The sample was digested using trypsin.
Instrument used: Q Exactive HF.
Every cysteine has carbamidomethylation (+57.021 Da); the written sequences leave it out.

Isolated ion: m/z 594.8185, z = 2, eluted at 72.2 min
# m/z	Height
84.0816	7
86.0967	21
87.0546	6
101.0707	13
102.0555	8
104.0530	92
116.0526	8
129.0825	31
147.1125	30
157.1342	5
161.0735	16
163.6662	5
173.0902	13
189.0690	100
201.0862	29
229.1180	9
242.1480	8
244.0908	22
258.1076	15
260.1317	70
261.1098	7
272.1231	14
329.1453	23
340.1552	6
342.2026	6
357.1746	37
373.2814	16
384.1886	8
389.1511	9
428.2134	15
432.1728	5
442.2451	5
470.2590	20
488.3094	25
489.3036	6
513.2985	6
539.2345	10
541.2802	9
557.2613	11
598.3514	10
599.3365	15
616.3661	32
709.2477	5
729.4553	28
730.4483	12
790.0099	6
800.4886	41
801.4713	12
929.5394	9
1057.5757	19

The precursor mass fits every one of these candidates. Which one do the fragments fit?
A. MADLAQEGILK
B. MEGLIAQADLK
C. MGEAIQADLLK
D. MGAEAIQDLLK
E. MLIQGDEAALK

D, MGAEAIQDLLK.

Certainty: 99%
What each peak is: 84.0816 is immonium K-17; 86.0967 is immonium L/I; 101.0707 is immonium Q; 102.0555 is immonium E; 104.0530 is immonium M; 147.1125 is y1; 161.0735 is a2; 189.0690 is b2; 201.0862 is internal-AE; 229.1180 is internal-DL; 242.1480 is internal-IQ; 244.0908 is internal-QD; 258.1076 is internal-GAE; 272.1231 is internal-AEA; 329.1453 is internal-GAEA; 342.2026 is internal-DLL; 357.1746 is internal-IQD; 373.2814 is y3; 389.1511 is b4; 428.2134 is internal-AIQD; 470.2590 is internal-IQDL; 488.3094 is y4; 598.3514 is y5-18; 599.3365 is y5-17; 616.3661 is y5; 729.4553 is y6; 800.4886 is y7; 929.5394 is y8; 1057.5757 is y10